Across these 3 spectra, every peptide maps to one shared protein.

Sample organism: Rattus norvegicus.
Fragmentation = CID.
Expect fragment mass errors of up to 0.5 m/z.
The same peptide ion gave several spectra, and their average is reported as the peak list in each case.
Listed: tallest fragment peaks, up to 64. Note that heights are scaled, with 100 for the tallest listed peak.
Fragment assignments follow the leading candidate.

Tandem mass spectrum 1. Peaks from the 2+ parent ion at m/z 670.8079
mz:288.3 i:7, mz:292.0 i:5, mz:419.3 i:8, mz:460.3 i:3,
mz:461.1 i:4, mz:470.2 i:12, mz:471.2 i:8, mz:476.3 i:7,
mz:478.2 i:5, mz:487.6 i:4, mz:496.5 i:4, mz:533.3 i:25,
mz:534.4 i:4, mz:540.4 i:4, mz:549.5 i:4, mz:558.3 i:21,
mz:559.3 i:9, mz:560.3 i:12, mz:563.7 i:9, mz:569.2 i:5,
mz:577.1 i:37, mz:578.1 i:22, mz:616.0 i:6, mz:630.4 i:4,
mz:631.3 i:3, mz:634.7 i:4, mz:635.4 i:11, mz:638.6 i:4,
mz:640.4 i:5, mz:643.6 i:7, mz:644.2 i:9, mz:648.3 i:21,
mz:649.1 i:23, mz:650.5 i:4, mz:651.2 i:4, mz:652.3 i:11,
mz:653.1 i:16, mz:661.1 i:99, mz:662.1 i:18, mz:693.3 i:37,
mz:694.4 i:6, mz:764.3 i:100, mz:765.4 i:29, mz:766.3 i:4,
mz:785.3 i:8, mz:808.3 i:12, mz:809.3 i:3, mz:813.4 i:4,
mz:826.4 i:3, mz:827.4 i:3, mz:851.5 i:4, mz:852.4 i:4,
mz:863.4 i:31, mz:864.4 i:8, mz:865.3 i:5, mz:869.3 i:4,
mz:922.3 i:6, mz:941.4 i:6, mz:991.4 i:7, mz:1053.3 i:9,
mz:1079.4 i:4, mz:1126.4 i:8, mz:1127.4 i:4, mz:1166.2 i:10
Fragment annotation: 288.3 = y2 | 419.3 = y3 | 460.3 = b4-H2O | 461.1 = b4-NH3 | 476.3 = y4 | 478.2 = b4 | 533.3 = y5 | 534.4 = y5 iso1 | 560.3 = b5-NH3 | 577.1 = b5 | 630.4 = b6-H2O | 635.4 = y11^2 | 648.3 = b6 | 693.3 = y6 | 694.4 = y6 iso1 | 764.3 = y7 | 765.4 = y7 iso1 | 808.3 = b7 | 809.3 = b7 iso1 | 863.4 = y8 | 864.4 = y8 iso1 | 865.3 = b8 | 922.3 = b9 | 991.4 = y9 | 1053.3 = b10
Ranking:
* ADYQVAC[Carbamidomethyl]GGMLR (near certain)

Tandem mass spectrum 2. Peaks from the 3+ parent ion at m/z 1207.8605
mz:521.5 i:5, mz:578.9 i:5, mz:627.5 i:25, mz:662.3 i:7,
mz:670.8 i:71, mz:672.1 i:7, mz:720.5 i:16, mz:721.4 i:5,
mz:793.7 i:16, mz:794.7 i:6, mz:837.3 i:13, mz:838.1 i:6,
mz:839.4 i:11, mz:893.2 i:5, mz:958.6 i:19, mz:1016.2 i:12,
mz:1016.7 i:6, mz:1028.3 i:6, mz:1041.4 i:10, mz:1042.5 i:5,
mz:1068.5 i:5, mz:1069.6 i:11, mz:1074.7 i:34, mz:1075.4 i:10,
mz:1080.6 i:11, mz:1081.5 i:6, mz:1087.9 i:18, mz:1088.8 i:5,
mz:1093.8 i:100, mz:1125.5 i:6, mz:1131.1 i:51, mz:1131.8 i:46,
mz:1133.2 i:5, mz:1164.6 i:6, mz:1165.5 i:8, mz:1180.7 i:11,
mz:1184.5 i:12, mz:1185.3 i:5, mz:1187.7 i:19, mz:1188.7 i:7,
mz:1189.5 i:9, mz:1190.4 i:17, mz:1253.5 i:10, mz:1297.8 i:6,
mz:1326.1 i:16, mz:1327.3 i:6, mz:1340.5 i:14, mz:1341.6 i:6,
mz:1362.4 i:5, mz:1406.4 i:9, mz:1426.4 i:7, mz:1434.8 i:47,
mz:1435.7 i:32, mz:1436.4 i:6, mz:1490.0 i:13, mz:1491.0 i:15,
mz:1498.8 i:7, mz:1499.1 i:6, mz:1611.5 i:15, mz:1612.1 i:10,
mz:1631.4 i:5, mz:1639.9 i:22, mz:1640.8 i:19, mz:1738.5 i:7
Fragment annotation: 521.5 = y9^2 | 578.9 = y10^2 | 627.5 = y11^2 | 670.8 = y12^2 | 720.5 = y13^2 | 837.3 = y15^2 | 839.4 = y7 | 958.6 = y17^2 | 1016.2 = y18^2 | 1028.3 = b10 | 1041.4 = y9 | 1042.5 = y9 iso1 | 1074.7 = y29^3 | 1080.6 = y19^2 | 1093.8 = y30^3 | 1131.1 = y20^2 | 1187.7 = y21^2 | 1253.5 = y11 | 1297.8 = y23^2 | 1326.1 = y24^2 | 1340.5 = y12 | 1341.6 = y12 iso1 | 1406.4 = y25^2 | 1434.8 = y26^2 | 1498.8 = y27^2 | 1611.5 = y29^2 | 1639.9 = y30^2
Ranking:
* ETIGPQQGC[Carbamidomethyl]GGYLTEDNQSFVSPDSDSNGRYDK (near certain)

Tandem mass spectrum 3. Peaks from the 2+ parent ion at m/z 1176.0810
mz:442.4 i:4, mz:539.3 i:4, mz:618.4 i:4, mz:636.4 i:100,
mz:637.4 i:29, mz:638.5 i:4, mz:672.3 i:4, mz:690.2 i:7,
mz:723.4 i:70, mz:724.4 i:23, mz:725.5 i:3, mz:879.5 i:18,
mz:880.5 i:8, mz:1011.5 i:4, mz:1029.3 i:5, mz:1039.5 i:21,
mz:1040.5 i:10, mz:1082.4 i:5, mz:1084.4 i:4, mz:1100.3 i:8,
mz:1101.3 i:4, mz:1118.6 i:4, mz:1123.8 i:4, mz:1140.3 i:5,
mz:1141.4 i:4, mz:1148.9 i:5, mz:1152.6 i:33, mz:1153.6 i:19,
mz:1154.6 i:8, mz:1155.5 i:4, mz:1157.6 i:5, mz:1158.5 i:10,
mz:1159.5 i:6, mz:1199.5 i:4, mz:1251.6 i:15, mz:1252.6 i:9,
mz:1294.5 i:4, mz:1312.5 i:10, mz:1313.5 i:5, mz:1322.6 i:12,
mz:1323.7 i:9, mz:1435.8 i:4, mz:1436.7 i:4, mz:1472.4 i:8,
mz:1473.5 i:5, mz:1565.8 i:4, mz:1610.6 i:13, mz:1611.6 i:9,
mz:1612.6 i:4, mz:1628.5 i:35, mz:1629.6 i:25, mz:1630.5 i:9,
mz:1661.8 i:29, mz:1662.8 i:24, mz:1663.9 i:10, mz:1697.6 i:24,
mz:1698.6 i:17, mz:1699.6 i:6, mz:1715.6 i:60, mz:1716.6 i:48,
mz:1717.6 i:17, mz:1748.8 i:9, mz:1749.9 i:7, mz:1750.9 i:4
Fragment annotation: 442.4 = y4 | 539.3 = y5 | 618.4 = y6-H2O | 636.4 = y6 | 637.4 = y6 iso1 | 672.3 = b7-H2O | 690.2 = b7 | 723.4 = y7 | 724.4 = y7 iso1 | 879.5 = y9 | 880.5 = y9 iso1 | 1011.5 = b10-H2O | 1029.3 = b10 | 1039.5 = y10 | 1040.5 = y10 iso1 | 1082.4 = b11-H2O | 1100.3 = b11 | 1101.3 = b11 iso1 | 1118.6 = y22^2 | 1152.6 = y11 | 1153.6 = y11 iso1 | 1199.5 = b12 | 1251.6 = y12 | 1252.6 = y12 iso1 | 1294.5 = b13-H2O | 1312.5 = b13 | 1313.5 = b13 iso1 | 1322.6 = y13 | 1323.7 = y13 iso1 | 1435.8 = y14 | 1436.7 = y14 iso1 | 1472.4 = b14 | 1473.5 = b14 iso1 | 1610.6 = b16-H2O | 1611.6 = b16-H2O iso1 | 1628.5 = b16 | 1629.6 = b16 iso1 | 1661.8 = y16 | 1662.8 = y16 iso1 | 1697.6 = b17-H2O | 1698.6 = b17-H2O iso1 | 1715.6 = b17 | 1716.6 = b17 iso1 | 1748.8 = y17 | 1749.9 = y17 iso1
Ranking:
* DGDSDLSPELAVLC[Carbamidomethyl]GVSPPGPIR (near certain)

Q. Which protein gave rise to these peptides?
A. Cubilin (Cubn, O70244).